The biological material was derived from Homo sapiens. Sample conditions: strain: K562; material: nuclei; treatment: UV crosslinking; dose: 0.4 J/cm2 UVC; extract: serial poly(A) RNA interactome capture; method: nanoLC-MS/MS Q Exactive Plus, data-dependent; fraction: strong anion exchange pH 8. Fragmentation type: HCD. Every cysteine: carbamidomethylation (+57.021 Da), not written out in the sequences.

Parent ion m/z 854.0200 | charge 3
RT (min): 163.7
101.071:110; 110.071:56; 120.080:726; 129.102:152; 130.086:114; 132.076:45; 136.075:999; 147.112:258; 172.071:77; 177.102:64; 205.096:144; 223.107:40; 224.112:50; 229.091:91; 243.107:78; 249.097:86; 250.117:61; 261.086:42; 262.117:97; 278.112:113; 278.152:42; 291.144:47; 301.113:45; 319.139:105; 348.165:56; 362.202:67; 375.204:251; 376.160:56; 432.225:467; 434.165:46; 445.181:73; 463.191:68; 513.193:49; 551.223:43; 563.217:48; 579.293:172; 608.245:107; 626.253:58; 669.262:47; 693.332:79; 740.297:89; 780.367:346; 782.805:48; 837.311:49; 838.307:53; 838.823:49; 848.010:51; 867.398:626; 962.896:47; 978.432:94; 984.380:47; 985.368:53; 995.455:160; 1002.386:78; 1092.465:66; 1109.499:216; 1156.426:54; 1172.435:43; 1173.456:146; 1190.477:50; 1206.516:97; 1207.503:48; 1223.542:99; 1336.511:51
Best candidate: FGGGGSYNDFGNYNNQSSNFGPMK selected as M+1
Probability: 75%
Other contenders: FGGGGSYNDFGNYN(+0.98)NQSSNFGPMK 10%; FGGGGSYNDFGN(+0.98)YNNQSSNFGPMK 5%
Measured neutral mass: 2559.038 Da (M+1 peak)
Fragment annotation for the leading candidate:
y1 +K: 147.112
y2 +M: 278.152
y3 +P: 375.204
y4 +G: 432.225
y5 +F: 579.293
y6 +N: 693.332
y7 +S: 780.367
y8 +S: 867.398
y9 +Q: 995.455
y10 +N: 1109.499
y11 +N: 1223.542
b2 +FG: 205.096
b3 +G: 262.117
b4 +G: 319.139
b5 +G: 376.160
b6 +S: 463.191
b7 +Y: 626.253
b8 +N: 740.297
b10 +DF: 1002.386
b12 +GN: 1173.456
b13 +Y: 1336.511
y1-H2O: 129.102
y1-NH3: 130.086
y9-NH3: 978.432
b6-H2O: 445.181
b7-H2O: 608.245
b9-H2O: 837.311
b10-H2O: 984.380
b10-NH3: 985.368
b12-NH3: 1156.426
a2: 177.102
a4: 291.144
a5: 348.165
precursor-NH3+++: 848.010
int GN: 172.071
int NN: 229.091
int NQ: 243.107
int YN-CO: 250.117
int YN: 278.112
int NDFG: 434.165
imm Q: 101.071
imm F: 120.080
imm Y: 136.075
b9-H2O M+1: 838.307